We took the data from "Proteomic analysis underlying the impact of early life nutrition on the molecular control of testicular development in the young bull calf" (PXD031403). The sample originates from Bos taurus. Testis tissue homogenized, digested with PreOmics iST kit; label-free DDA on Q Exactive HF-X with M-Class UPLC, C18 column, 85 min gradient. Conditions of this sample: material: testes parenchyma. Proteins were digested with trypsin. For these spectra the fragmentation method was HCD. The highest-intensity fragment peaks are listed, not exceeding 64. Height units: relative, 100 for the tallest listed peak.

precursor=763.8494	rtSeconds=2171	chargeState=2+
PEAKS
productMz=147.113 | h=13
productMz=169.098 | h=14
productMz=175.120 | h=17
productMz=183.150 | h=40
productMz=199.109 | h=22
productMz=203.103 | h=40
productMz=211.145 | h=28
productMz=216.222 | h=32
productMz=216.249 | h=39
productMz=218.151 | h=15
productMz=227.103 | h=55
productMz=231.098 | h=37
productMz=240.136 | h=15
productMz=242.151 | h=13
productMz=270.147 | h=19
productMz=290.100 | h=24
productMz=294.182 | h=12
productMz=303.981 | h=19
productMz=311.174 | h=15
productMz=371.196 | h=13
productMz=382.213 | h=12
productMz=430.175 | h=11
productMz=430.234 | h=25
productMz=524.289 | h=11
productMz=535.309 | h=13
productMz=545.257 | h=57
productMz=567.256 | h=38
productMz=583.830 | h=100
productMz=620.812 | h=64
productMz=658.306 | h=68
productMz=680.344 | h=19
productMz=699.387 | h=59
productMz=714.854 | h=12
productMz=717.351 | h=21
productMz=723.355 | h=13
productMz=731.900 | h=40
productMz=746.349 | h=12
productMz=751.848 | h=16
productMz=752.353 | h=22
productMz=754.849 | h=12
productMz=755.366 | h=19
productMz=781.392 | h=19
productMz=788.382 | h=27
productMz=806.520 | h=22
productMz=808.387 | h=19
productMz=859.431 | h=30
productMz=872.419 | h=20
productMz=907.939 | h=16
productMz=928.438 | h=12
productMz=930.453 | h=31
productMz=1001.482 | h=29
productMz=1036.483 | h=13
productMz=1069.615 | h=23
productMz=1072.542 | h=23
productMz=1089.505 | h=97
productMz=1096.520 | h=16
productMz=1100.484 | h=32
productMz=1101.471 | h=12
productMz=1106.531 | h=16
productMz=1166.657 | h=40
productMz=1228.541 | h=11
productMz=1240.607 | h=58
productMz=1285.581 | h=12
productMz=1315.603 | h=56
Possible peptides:
#1 AGLGGAGDM[Oxidation]TLSM[Oxidation]TGR | 0.90
Calculated mass: 1525.6865 Da; Explained intensity: 11%; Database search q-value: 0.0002; Source protein: Coiled-coil domain containing 9 (CCDC9, F6QX85); Location: 241-256; Residues whose order the peaks leave open: A1-L3, G5-A6, G7-D8, S12-G15
Marked peaks: 175.120 [y(1)+], 242.151 [b(3)+], 567.256 [y(5)+], 680.344 [y(6)+], 754.849 [parent-H2O++], 781.392 [y(7)+], 928.438 [y(8)+], 1036.483 [y(10)-CH4SO+], 1100.484 [y(10)+], 1228.541 [y(12)+], 1285.581 [y(13)+]